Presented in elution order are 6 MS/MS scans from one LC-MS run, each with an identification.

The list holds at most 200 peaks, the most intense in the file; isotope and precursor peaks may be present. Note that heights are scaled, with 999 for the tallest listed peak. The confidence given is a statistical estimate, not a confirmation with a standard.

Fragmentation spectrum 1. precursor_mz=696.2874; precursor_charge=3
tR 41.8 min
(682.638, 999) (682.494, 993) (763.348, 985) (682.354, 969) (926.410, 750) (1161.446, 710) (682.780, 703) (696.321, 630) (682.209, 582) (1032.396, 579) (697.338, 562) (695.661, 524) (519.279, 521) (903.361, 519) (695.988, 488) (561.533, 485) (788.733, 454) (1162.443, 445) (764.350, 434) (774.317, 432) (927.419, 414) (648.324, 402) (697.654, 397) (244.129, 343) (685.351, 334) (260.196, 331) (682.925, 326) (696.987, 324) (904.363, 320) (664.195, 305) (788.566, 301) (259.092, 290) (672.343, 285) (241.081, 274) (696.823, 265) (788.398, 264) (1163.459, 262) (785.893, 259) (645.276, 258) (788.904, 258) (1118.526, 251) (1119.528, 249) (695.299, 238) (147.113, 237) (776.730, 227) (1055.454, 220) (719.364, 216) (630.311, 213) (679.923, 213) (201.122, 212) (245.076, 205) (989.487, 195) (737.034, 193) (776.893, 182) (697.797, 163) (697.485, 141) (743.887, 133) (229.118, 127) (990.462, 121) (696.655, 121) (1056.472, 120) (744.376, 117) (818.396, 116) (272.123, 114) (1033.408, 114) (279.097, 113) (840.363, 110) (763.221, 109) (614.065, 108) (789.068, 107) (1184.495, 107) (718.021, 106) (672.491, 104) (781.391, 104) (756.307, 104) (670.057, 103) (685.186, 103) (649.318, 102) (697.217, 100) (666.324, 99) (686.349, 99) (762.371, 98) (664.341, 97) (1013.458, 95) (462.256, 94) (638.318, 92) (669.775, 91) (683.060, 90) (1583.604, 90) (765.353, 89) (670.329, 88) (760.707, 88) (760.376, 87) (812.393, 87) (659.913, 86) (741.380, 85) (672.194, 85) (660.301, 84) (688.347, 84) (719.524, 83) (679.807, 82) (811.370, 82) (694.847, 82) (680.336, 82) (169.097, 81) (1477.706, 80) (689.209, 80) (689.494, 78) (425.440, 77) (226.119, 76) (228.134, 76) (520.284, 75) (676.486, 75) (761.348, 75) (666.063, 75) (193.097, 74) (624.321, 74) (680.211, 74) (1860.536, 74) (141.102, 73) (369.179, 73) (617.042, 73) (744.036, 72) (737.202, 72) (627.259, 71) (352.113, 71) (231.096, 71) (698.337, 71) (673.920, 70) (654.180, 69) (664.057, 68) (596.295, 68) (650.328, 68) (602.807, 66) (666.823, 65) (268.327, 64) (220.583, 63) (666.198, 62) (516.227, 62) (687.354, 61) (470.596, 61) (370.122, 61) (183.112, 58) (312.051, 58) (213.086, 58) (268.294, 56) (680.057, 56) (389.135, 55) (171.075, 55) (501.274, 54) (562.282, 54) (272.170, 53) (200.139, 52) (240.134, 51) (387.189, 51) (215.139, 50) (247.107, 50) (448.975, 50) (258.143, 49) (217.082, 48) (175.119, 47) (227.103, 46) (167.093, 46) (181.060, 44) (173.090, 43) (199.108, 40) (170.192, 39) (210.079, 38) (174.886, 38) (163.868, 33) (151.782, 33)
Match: KEEEEEEEEYDEGSN[Deamidated]LK, probability 99%
Explained peaks:
147.113,y1
260.196,y2
462.256,y4
519.279,y5
648.324,y6
763.348,y7
926.410,y8
1055.454,y9
1184.495,y10
258.143,b2
387.189,b3
516.227,b4
645.276,b5
774.317,b6
903.361,b7
1032.396,b8
1161.446,b9
501.274,y5-18
630.311,y6-18
240.134,b2-18
369.179,b3-18
627.259,b5-18
756.307,b6-18
520.284,y5 13C
764.350,y7 13C
765.353,y7 13C2
904.363,b7 13C
927.419,y8 13C
1033.408,b8 13C
1162.443,b9 13C

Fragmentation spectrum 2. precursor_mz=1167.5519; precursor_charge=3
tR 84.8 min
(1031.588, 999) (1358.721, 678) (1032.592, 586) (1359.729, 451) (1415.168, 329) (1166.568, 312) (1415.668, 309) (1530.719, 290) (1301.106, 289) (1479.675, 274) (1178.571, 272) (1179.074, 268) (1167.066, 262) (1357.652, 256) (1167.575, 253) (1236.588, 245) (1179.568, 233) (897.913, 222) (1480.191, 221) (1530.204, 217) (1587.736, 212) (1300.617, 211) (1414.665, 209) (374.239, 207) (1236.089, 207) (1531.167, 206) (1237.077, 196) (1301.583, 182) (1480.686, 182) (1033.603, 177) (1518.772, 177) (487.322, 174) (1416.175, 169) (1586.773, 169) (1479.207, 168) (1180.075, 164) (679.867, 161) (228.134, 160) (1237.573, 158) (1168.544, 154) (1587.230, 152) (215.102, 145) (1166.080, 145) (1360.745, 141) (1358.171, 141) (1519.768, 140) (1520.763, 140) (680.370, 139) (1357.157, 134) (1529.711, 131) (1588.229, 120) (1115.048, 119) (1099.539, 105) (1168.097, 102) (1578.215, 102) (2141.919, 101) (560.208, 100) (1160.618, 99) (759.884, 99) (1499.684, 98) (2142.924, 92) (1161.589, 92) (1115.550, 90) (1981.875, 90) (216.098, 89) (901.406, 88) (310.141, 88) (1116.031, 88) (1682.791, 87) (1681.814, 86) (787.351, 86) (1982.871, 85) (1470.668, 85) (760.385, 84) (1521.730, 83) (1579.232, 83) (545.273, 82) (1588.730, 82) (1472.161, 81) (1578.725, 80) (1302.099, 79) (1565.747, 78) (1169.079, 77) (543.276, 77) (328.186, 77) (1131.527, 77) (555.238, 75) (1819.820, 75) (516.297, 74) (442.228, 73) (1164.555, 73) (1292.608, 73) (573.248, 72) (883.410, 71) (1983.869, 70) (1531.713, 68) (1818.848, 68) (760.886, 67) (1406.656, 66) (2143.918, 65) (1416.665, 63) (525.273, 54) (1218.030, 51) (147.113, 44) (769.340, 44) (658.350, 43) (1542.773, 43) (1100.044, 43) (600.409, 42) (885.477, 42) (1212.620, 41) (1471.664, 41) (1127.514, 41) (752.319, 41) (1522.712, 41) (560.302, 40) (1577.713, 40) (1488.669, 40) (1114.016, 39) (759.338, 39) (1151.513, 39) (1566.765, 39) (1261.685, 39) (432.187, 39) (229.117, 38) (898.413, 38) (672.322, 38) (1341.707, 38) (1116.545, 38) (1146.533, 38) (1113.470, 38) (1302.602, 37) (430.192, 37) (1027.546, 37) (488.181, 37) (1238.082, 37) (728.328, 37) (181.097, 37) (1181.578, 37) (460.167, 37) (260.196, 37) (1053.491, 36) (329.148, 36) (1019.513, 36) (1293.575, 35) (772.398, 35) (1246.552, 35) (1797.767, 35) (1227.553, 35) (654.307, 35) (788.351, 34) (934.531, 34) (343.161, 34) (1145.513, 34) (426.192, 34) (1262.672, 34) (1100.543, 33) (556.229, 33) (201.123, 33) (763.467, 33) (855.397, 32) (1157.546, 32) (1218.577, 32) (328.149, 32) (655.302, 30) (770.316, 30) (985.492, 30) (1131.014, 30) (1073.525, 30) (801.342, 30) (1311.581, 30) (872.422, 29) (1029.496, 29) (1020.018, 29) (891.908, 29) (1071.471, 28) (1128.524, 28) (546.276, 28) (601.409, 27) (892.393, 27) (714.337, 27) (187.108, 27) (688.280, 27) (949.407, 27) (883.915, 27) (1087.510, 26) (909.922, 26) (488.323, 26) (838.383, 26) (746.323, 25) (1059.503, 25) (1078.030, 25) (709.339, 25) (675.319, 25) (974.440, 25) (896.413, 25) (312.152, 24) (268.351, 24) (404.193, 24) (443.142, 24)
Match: VDINTEDLEDGTC[Carbamidomethyl]RVTYC[Carbamidomethyl]PTEPGNYIINIK isolated at M+1, probability 90%
Explained peaks:
147.113,y1
260.196,y2
374.239,y3
487.322,y4
600.409,y5
763.467,y6
934.531,y8
1031.588,y9
516.297,y9^2
1160.618,y10
1261.685,y11
1358.721,y12
679.867,y12^2
1518.772,y13
759.884,y13^2
1681.814,y14
1019.513,y17^2
1099.539,y18^2
1178.571,y20^2
1236.089,y21^2
1300.617,y22^2
1357.157,y23^2
1414.665,y24^2
1479.207,y25^2
1529.711,y26^2
215.102,b2
328.186,b3
442.228,b4
543.276,b5
672.322,b6
787.351,b7
909.922,b16^2
1981.875,b17
2141.919,b18
1071.471,b18^2
1341.707,y12-17
1227.553,y21-17^2
1470.668,y25-17^2
1577.713,y27-18^2
1578.215,y27-17^2
525.273,b5-18
654.307,b6-18
769.340,b7-18
770.316,b7-17
883.410,b8-17
801.342,b14-17^2
901.406,b16-17^2
187.108,a2
201.123,internal VT
216.098,internal NT
228.134,internal IN
229.117,internal DI
310.141,internal PTE-18
328.149,internal PTE
343.161,internal DIN
432.187,internal PGNY
460.167,internal NTED
488.181,internal C[Carbamidomethyl]PTE
545.273,internal PGNYI
658.350,internal PGNYII
488.323,y4 13C
546.276,internal PGNYI 13C
601.409,y5 13C
680.370,y12^2 13C
760.385,y13^2 13C
760.886,y13^2 13C2
788.351,b7 13C
1020.018,y17^2 13C
1032.592,y9 13C
1033.603,y9 13C2
1100.044,y18^2 13C
1100.543,y18^2 13C2
1179.074,y20^2 13C
1179.568,y20^2 13C2
1180.075,y20^2 13C3
1236.588,y21^2 13C
1357.652,y23^2 13C
1359.729,y12 13C
1415.168,y24^2 13C
1415.668,y24^2 13C2
1416.175,y24^2 13C3
1519.768,y13 13C
1520.763,y13 13C2
1530.204,y26^2 13C
1578.725,y27-17^2 13C
1579.232,y27-17^2 13C2
1982.871,b17 13C
1983.869,b17 13C2
2142.924,b18 13C
2143.918,b18 13C2

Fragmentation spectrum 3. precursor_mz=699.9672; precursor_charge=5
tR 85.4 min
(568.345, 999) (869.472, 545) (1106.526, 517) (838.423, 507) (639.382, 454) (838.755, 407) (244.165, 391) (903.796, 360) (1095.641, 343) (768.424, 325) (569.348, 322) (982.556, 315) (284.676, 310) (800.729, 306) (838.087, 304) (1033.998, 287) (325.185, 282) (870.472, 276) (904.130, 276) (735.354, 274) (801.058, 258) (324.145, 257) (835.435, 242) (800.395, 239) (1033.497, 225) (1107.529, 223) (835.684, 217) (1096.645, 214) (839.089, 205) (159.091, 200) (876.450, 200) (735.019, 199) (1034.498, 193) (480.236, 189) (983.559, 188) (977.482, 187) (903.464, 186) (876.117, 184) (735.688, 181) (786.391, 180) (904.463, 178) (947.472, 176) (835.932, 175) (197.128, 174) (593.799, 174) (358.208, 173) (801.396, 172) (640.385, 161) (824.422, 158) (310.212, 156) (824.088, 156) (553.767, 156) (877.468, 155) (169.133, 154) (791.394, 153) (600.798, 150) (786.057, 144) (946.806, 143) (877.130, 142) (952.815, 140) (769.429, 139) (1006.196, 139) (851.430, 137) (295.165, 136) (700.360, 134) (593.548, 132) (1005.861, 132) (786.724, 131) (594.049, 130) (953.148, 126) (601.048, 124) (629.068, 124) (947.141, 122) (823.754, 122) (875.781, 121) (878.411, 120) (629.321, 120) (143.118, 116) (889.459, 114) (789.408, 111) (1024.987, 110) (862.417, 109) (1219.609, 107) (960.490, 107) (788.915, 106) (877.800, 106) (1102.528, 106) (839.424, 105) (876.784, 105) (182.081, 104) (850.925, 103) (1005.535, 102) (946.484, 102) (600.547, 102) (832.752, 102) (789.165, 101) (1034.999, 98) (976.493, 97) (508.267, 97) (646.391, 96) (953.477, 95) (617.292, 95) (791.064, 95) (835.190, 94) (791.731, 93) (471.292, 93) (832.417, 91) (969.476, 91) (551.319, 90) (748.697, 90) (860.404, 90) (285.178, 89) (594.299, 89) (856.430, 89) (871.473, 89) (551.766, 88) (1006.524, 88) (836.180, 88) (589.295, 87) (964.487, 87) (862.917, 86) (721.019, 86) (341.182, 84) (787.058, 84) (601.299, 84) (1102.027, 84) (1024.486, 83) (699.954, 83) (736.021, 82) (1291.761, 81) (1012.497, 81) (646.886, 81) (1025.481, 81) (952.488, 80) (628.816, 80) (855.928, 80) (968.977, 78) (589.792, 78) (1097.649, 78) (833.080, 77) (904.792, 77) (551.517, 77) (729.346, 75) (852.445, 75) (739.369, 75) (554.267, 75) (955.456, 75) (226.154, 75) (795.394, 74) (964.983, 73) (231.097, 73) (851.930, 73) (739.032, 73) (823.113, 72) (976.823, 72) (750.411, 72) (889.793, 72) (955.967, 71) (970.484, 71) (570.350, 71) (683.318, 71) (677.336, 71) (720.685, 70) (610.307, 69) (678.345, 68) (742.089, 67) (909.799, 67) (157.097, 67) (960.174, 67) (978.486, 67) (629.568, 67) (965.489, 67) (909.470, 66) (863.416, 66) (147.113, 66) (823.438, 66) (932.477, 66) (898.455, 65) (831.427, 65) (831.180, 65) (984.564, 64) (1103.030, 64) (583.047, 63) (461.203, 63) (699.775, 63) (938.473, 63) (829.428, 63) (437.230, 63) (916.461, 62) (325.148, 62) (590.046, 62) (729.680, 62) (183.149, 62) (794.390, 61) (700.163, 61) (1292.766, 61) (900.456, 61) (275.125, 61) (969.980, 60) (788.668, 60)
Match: [Carbamyl]-IWHHTFYNELRVAPEEHPTLLTEAPLNPK, probability 90%
Explained peaks:
147.113,y1
244.165,y2
358.208,y3
471.292,y4
568.345,y5
284.676,y5^2
639.382,y6
768.424,y7
869.472,y8
982.556,y9
1095.641,y10
157.097,b1
480.236,b3
617.292,b4
855.928,b13^2
968.977,b15^2
1033.497,b16^2
1102.027,b17^2
735.019,b17^3
226.154,y2-18
341.182,y3-17
551.319,y5-17
750.411,y7-18
852.445,y8-17
1024.486,b16-18^2
589.295,a4
325.185,internal PLN
461.203,internal WHH
159.091,imm(W)
285.178,y5^2 13C
569.348,y5 13C
570.350,y5 13C2
640.385,y6 13C
735.354,b17^3 13C
735.688,b17^3 13C2
736.021,b17^3 13C3
769.429,y7 13C
856.430,b13^2 13C
870.472,y8 13C
871.473,y8 13C2
969.476,b15^2 13C
969.980,b15^2 13C2
970.484,b15^2 13C3
983.559,y9 13C
984.564,y9 13C2
1024.987,b16-18^2 13C
1025.481,b16-18^2 13C2
1033.998,b16^2 13C
1034.498,b16^2 13C2
1034.999,b16^2 13C3
1096.645,y10 13C
1097.649,y10 13C2
1102.528,b17^2 13C
1103.030,b17^2 13C2

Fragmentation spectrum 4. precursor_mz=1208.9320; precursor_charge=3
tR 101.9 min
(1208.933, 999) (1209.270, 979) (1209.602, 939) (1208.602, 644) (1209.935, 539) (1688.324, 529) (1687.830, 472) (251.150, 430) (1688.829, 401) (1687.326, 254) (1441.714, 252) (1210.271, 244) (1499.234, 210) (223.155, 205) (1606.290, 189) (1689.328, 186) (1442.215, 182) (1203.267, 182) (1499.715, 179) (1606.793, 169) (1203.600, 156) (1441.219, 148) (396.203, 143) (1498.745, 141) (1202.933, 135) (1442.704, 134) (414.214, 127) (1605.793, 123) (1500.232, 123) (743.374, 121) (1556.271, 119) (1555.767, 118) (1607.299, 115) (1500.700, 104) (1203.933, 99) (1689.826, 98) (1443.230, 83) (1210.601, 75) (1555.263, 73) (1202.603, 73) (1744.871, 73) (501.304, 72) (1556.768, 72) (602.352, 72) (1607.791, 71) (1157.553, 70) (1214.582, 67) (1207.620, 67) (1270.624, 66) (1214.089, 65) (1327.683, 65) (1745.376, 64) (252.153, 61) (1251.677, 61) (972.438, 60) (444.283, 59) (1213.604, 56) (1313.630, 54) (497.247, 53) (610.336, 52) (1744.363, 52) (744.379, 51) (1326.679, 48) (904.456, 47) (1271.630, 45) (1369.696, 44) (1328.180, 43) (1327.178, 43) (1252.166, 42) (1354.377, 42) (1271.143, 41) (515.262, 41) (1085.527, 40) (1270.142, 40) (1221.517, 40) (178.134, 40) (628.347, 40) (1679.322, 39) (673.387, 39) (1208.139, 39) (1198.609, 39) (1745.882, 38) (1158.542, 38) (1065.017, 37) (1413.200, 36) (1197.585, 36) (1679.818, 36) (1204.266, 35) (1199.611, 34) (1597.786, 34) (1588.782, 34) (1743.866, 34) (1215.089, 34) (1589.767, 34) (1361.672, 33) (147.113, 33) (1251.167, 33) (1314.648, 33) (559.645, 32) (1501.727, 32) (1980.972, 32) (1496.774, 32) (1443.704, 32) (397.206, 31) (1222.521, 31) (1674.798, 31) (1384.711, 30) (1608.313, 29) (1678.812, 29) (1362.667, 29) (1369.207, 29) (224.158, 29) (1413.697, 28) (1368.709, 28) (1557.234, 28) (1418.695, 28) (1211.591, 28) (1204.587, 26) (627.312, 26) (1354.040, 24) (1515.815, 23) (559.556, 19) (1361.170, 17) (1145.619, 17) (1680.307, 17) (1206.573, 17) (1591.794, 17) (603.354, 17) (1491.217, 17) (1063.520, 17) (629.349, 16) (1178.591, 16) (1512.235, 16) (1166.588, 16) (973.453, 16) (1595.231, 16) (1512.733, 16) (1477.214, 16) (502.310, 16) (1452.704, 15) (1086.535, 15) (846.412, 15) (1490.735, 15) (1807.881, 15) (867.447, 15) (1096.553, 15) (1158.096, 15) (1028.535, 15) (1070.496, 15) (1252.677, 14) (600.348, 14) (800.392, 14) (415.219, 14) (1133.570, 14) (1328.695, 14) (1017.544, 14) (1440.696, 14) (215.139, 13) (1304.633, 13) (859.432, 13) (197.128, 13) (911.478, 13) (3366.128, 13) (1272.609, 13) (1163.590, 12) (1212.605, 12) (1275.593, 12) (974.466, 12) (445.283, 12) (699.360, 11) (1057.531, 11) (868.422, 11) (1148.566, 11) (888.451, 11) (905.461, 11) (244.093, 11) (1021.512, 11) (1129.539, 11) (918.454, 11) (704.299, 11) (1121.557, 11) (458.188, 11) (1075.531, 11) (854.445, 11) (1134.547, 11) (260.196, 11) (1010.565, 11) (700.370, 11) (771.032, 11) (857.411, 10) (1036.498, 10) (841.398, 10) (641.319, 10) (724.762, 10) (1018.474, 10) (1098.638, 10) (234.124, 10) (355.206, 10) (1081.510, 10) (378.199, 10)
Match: HLYTLDGGDIINALC[Carbamidomethyl]FSPNRYWLC[Carbamidomethyl]AATGPSIK isolated at M+1, probability 90%
Explained peaks:
147.113,y1
260.196,y2
444.283,y4
501.304,y5
602.352,y6
673.387,y7
904.456,y9
1017.544,y10
867.447,y15^2
1213.604,y21^2
1270.142,y22^2
1326.679,y23^2
1441.219,y26^2
1555.263,y28^2
1605.793,y29^2
1687.326,y30^2
1743.866,y31^2
251.150,b2
414.214,b3
515.262,b4
628.347,b5
743.374,b6
800.392,b7
857.411,b8
972.438,b9
1085.527,b10
1198.609,b11
1496.774,b14
1440.696,b24^2
1678.812,y30-17^2
396.203,b3-18
497.247,b4-18
610.336,b5-18
223.155,a2
600.348,a5
1057.531,a10
1202.603,p-18^3
1208.602,p^3
197.128,internal TL-18
215.139,internal TL
224.158,a2 13C
252.153,b2 13C
397.206,b3-18 13C
415.219,b3 13C
445.283,y4 13C
502.310,y5 13C
603.354,y6 13C
629.349,b5 13C
744.379,b6 13C
905.461,y9 13C
1086.535,b10 13C
1199.611,b11 13C
1202.933,p-18^3 13C
1203.267,p-18^3 13C2
1203.600,p-18^3 13C3
1208.933,p^3 13C
1209.270,p^3 13C2
1209.602,p^3 13C3
1327.178,y23^2 13C
1327.683,y23^2 13C2
1328.180,y23^2 13C3
1441.714,y26^2 13C
1442.215,y26^2 13C2
1555.767,y28^2 13C
1556.271,y28^2 13C2
1556.768,y28^2 13C3
1606.290,y29^2 13C
1606.793,y29^2 13C2
1607.299,y29^2 13C3
1679.322,y30-17^2 13C
1679.818,y30-17^2 13C2
1680.307,y30-17^2 13C3
1687.830,y30^2 13C
1688.324,y30^2 13C2
1688.829,y30^2 13C3
1744.363,y31^2 13C
1744.871,y31^2 13C2
1745.376,y31^2 13C3

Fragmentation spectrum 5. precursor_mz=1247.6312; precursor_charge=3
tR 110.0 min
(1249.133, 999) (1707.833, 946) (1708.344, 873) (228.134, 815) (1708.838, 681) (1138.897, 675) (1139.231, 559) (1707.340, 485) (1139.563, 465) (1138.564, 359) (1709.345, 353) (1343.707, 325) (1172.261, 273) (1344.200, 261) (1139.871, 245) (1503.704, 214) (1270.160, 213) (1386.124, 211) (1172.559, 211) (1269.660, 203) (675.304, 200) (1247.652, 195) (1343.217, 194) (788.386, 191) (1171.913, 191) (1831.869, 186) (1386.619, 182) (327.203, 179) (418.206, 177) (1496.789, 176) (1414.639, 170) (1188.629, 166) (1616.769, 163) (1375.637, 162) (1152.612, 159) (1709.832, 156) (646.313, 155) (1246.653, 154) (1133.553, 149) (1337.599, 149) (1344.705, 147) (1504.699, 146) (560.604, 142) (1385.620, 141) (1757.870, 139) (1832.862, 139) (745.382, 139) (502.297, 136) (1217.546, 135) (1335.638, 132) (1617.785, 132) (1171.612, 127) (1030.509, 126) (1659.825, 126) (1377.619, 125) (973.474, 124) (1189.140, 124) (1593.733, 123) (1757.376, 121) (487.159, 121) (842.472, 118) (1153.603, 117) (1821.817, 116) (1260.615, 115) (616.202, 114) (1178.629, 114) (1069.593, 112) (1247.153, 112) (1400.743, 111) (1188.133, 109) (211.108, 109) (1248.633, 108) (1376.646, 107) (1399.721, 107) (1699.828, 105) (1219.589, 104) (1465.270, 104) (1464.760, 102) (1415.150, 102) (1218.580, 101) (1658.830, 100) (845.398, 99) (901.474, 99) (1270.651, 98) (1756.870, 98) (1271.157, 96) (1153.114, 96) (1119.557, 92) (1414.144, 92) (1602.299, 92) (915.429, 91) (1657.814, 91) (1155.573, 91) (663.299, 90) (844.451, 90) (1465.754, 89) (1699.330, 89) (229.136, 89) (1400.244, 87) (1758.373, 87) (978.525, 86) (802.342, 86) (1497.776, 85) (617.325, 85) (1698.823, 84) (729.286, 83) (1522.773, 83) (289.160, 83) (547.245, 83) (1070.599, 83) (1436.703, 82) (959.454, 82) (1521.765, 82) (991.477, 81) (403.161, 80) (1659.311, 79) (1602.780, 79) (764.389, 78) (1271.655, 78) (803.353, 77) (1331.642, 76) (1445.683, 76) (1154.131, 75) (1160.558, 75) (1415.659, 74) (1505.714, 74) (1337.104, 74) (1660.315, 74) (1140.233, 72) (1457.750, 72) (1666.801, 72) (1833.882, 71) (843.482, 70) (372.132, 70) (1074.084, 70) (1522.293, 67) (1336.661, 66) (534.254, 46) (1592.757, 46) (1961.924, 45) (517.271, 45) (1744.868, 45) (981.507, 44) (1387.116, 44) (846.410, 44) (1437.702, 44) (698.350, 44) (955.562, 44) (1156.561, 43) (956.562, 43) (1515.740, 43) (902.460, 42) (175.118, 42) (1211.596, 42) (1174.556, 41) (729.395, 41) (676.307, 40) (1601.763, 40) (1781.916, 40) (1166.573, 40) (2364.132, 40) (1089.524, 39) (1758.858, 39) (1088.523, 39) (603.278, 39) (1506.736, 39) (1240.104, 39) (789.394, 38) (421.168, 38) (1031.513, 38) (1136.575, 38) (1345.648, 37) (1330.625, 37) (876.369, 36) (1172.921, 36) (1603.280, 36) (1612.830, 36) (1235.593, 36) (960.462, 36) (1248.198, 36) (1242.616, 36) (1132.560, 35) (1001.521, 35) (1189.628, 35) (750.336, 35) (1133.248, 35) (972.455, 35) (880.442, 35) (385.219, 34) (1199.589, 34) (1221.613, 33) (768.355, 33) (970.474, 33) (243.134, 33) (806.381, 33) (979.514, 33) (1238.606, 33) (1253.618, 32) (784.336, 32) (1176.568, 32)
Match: VQVPNC[Carbamidomethyl]DEIFYAGTGNLLLRDADSITLFDVQQK isolated at M+1, probability 90%
Explained peaks:
502.297,y4
617.325,y5
764.389,y6
978.525,y8
1178.629,y10
1152.612,y21^2
1188.133,y22^2
1269.660,y23^2
1399.721,y25^2
1521.765,y27^2
1707.340,y30^2
1138.564,y30^3
1756.870,y31^2
228.134,b2
327.203,b3
385.219,y3-18
1698.823,y30-17^2
211.108,b2-17
372.132,internal PNC[Carbamidomethyl]
487.159,internal PNC[Carbamidomethyl]D
616.202,internal PNC[Carbamidomethyl]DE
729.286,internal PNC[Carbamidomethyl]DEI
229.136,b2 13C
1138.897,y30^3 13C
1139.231,y30^3 13C2
1139.563,y30^3 13C3
1153.114,y21^2 13C
1188.629,y22^2 13C
1189.140,y22^2 13C2
1270.160,y23^2 13C
1270.651,y23^2 13C2
1271.157,y23^2 13C3
1699.330,y30-17^2 13C
1699.828,y30-17^2 13C2
1707.833,y30^2 13C
1708.344,y30^2 13C2
1708.838,y30^2 13C3
1757.376,y31^2 13C
1757.870,y31^2 13C2
1758.373,y31^2 13C3

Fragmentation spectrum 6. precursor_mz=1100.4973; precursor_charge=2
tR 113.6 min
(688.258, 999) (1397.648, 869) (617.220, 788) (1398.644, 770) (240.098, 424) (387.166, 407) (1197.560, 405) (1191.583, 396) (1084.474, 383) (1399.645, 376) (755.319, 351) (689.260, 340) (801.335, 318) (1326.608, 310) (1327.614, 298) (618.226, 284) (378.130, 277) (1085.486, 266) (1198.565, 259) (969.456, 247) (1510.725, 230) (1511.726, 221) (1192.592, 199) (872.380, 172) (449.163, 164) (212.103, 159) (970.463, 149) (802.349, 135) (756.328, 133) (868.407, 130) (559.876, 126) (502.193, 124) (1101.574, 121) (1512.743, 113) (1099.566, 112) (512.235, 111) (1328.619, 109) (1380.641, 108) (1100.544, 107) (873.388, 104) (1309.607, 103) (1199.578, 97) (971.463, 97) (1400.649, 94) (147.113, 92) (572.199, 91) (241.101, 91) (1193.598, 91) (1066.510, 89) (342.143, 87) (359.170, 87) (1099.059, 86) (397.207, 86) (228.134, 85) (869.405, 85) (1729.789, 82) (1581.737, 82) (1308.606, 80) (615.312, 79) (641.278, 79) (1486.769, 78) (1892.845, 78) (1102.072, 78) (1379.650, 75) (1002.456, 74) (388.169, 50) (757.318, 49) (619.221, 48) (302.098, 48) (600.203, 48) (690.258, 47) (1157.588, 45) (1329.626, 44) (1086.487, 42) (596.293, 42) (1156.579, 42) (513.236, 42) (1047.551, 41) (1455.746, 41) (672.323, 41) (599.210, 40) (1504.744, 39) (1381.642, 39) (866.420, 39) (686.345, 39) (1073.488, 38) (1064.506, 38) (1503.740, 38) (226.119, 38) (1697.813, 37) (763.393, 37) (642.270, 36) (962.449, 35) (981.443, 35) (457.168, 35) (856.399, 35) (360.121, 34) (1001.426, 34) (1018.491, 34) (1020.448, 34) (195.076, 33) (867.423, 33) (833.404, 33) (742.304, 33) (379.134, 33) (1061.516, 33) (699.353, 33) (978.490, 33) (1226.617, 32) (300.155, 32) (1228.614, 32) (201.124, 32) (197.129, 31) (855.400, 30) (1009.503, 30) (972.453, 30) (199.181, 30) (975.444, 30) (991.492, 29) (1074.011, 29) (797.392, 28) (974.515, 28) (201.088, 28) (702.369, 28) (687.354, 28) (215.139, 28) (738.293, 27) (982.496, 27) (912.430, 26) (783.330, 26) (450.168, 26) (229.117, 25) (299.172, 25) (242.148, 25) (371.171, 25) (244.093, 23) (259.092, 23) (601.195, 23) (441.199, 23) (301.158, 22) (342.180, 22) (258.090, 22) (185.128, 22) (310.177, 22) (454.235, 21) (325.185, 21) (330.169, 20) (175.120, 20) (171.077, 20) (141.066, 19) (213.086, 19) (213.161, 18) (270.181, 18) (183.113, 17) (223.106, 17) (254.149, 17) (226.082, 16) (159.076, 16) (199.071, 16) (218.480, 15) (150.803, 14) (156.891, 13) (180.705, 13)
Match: [Acetyl]-QAFDDAIAELDTLNEDSYK, probability 99%
Explained peaks:
147.113,y1
310.177,y2
397.207,y3
512.235,y4
641.278,y5
755.319,y6
868.407,y7
969.456,y8
1084.474,y9
1197.560,y10
1326.608,y11
1397.648,y12
1510.725,y13
171.077,b1
738.293,y6-17
1308.606,y11-18
371.171,b3-18
300.155,internal DAI
302.098,internal DDA
330.169,internal LDT
378.130,internal FDD
449.163,internal AFDD
379.134,internal FDD 13C
450.168,internal AFDD 13C
513.236,y4 13C
756.328,y6 13C
869.405,y7 13C
970.463,y8 13C
971.463,y8 13C2
1085.486,y9 13C
1086.487,y9 13C2
1198.565,y10 13C
1199.578,y10 13C2
1309.607,y11-18 13C
1327.614,y11 13C
1328.619,y11 13C2
1329.626,y11 13C3
1398.644,y12 13C
1399.645,y12 13C2
1400.649,y12 13C3
1511.726,y13 13C

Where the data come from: This one is from Homo sapiens. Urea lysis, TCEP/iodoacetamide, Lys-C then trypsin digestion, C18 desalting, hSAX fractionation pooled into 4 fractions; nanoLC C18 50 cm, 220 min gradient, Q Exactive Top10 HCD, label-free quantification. Peptides were generated by digestion with trypsin. Method used for fragmentation: HCD.